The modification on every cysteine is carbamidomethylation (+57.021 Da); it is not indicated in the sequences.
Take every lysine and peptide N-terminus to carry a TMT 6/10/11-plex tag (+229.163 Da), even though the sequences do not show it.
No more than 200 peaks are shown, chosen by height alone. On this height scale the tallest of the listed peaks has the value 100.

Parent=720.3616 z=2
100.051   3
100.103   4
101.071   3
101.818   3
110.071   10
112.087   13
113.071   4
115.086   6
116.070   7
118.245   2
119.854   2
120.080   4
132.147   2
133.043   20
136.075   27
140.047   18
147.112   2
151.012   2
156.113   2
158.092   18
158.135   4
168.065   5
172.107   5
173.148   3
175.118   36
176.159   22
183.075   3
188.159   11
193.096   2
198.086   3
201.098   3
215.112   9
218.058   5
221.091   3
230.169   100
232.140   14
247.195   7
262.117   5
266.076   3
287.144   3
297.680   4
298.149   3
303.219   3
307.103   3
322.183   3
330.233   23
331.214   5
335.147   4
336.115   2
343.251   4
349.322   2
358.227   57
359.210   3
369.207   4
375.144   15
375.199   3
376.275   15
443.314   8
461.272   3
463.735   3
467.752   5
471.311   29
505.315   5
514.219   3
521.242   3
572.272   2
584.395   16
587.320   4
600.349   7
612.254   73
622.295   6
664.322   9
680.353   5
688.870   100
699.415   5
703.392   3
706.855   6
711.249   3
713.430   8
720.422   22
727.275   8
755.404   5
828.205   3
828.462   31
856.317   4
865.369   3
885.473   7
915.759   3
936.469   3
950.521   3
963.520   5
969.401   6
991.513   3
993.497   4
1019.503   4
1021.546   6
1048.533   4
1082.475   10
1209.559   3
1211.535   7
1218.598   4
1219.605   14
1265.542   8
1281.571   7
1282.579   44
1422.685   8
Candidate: QLIEDGYCGR - high
Modified residues: only the fixed ones; Calculated monoisotopic mass: 1438.7078 Da; Error: +0.6 ppm; Cleavages seen: 9 of 9; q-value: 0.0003; Protein match: Uncharacterized protein (NEMVEDRAFT_v1g13800, A7S3X9); Position in protein: 135-144; Order taken from the database: none
Peak assignments: 101.071 = imm(Q), 112.087 = imm(R-NH3), 133.043 = imm(C(cam)), 136.075 = imm(Y), 158.092 = y1-NH3+, 175.118 = y1+, 215.112 = y2-NH3+, 230.169 = cleaved tag, 232.140 = y2+, 330.233 = a1+, 336.115 = int. DGY, 358.227 = b1+, 375.144 = y3-NH3+, 443.314 = a2+, 471.311 = b2+, 584.395 = b3+, 612.254 = y5+, 713.430 = b4+, 727.275 = y6+, 828.462 = b5+, 856.317 = y7+, 885.473 = b6+, 969.401 = y8+, 1048.533 = b7+, 1082.475 = y9+

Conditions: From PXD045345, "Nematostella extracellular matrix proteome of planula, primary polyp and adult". The sample material stems from Nematostella vectensis. Experimental condition: material: decellularized mesoglea (extracellular matrix). Enzymatic digestion was performed using trypsin. The mass spectrometer was Q Exactive.